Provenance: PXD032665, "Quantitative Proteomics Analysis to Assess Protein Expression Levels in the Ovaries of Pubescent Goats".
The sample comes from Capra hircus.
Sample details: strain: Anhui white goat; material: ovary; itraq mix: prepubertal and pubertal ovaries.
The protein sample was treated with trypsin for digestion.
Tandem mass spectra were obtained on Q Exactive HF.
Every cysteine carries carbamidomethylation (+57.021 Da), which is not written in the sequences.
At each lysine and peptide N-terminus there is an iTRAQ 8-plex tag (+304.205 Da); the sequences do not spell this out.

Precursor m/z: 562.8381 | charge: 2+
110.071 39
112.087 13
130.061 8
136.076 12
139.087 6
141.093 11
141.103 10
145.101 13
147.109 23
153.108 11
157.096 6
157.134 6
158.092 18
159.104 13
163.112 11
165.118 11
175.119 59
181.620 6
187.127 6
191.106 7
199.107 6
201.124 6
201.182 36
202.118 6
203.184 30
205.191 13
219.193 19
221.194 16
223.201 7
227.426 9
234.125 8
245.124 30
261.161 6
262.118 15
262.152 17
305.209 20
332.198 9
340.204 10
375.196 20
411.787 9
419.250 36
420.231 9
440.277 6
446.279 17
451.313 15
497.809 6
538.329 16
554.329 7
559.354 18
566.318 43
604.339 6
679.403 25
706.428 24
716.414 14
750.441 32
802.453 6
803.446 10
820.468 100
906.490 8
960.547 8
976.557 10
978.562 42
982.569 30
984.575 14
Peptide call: NFLAISR
Assignment confidence: 99%
Modified residues: only the fixed ones | Formula: C44[13C]7H85N14[15N]O13 | Theoretical neutral mass: 1123.6656 Da | Share of listed intensity explained: 35% | Backbone bonds with an ion: 6 of 6 | Precursor neutral mass: 1123.662 Da | Order taken from the database: none
Peak annotations:
mz,ion
175.12,y1 +R
262.15,y2 +S
446.28,y4 +AI
559.35,y5 +L
706.43,y6 +F
419.25,b1 +N
566.32,b2 +F
679.40,b3 +L
750.44,b4 +A
158.09,y1-NH3
245.12,y2-NH3
538.33,a2
554.33,precursor-NH3++
112.09,immonium R-NH3
305.21,cleaved tag